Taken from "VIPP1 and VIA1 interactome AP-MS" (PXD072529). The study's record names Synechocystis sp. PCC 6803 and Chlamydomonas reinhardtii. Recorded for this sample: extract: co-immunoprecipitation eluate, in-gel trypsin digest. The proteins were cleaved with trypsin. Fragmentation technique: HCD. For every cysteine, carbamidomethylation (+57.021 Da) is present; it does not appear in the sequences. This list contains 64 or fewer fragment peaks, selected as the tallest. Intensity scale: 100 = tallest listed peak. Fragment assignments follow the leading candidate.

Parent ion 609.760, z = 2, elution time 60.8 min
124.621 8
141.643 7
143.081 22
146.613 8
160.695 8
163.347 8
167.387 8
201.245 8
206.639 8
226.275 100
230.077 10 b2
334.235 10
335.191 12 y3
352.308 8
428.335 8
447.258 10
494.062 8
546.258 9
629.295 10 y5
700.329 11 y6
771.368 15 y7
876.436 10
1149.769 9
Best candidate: DNSMAAYMTSK (0.99)
PTMs: none; Molecular formula: C49H79N13O19S2; Calculated monoisotopic mass: 1217.5057 Da; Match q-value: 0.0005